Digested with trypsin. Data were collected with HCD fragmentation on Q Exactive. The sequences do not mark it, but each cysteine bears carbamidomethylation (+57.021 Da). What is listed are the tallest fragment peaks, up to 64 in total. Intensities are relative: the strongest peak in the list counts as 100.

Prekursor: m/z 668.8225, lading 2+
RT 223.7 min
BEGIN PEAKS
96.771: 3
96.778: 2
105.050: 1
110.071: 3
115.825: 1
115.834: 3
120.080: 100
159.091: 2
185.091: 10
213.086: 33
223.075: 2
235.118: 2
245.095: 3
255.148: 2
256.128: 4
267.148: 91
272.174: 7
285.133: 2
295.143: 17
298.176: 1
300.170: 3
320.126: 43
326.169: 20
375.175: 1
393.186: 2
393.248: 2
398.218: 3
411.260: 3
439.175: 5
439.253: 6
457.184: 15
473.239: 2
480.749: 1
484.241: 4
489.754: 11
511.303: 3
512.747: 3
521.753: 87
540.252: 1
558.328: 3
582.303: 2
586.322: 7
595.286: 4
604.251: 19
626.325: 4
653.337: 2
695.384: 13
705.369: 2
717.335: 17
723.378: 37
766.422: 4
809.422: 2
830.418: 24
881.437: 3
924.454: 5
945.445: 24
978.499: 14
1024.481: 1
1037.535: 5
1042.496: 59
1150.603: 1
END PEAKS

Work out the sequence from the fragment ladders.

A precursor at m/z 668.8225 with charge 2+ means a neutral mass of 1335.630 Da.

y ions in order from the C-terminus, measured from water plus a proton (19.018):
y2 223.075: +204.057 = a gap that fits G + M(+15.99) (order open)
y3 320.126: +97.051 = P
y4 457.184: +137.058 = H
y5 604.251: +147.067 = F
y6 717.335: +113.084 = L/I
y7 830.418: +113.083 = L/I
y8 945.445: +115.027 = D
y9 1042.496: +97.051 = P
Remaining mass between the last y ion and MH+: 294.14 = possibly F + F

These steps get as far as (294.14 Da)PDLLFHP(204.057 Da), leaving the gaps open. I and L are not distinguished.

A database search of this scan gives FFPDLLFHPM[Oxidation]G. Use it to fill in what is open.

- FF: calculated 294.137, observed 294.14
- M[Oxidation]G: calculated 204.057, observed 204.057
The whole peptide comes to 1335.632 Da, against 1335.630 measured.

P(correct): 0.99
Ion assignments: 223.075 = y2, 320.126 = y3, 457.184 = y4, 604.251 = y5, 717.335 = y6, 830.418 = y7, 945.445 = y8, 1042.496 = y9, 521.753 = y9++, 595.286 = y10++, 295.143 = b2, 256.128 = y3-CH4SO, 393.186 = y4-CH4SO, 439.175 = y4-H2O, 540.252 = y5-CH4SO, 653.337 = y6-CH4SO, 766.422 = y7-CH4SO, 978.499 = y9-CH4SO, 1024.481 = y9-H2O, 489.754 = y9-CH4SO++, 512.747 = y9-H2O++, 267.148 = a2, 185.091 = int(PD-CO), 213.086 = int(PD), 235.118 = int(HP), 245.095 = int(PM[Oxidation]), 285.133 = int(FH), 326.169 = int(PDL), 398.218 = int(LFH), 439.253 = int(PDLL), 473.239 = int(FPDL), 511.303 = int(LLFH), 586.322 = int(PDLLF), 723.378 = int(PDLLFH), 110.071 = imm(H), 120.080 = imm(F)